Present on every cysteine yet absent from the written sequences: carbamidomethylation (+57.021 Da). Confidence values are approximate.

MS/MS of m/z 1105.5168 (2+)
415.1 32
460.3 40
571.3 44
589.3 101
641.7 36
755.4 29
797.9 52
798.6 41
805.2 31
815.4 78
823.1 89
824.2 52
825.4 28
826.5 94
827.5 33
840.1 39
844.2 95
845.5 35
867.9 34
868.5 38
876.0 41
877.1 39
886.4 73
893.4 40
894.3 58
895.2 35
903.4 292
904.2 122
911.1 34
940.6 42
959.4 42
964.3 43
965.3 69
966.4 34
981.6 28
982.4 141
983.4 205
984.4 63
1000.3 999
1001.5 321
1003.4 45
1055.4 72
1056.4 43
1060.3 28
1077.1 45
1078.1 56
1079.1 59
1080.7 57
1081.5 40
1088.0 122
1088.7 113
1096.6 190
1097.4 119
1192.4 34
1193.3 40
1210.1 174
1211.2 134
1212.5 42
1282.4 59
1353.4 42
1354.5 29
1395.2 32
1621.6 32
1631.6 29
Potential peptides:
1. GFAEASNYAAIDNAPEERER | high
Modified residues: none; Elemental formula: C93H140N28O35; Monoisotopic mass: 2209.0036 Da; Cleavages seen: 10 of 19; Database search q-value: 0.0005; Protein match: Elongation factor Tu (tuf, A0A2T5IP87); Residues: 40-59; Protein's organism: Trichococcus patagoniensis; Neutral mass: 2209.019 Da
What each peak is: 460.3 -> y3 +RER; 589.3 -> y4 +E; 815.4 -> y6 +PE; 886.4 -> y7 +A; 1000.3 -> y8 +N; 867.9 -> y15²⁺; 903.4 -> y16²⁺ +A; 1003.4 -> y18²⁺ +AE; 1077.1 -> y19²⁺ +F; 982.4 -> b10; 1621.6 -> b16; 571.3 -> y4-H2O; 983.4 -> y8-NH3; 893.4 -> b9-H2O; 894.3 -> b9-NH3; 964.3 -> b10-H2O; 965.3 -> b10-NH3; 1096.6 -> precursor-H2O²⁺; 895.2 -> b9-NH3 M+1; 966.4 -> b10-NH3 M+1; 984.4 -> y8-NH3 M+1; 1001.5 -> y8 M+1

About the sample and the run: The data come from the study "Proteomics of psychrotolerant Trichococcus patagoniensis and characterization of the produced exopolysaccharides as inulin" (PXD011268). The sample was taken from Trichococcus patagoniensis. Sample conditions: strain: DSM 18806T; material: cells; treatment: growth at 30 °C; extract: French press lysate, in-gel tryptic digest; fraction: gel slice b. The proteins had been digested by trypsin. Fragmentation was carried out by CID, with LTQ Orbitrap as the instrument. Fragment m/z values are accurate only to about 0.5.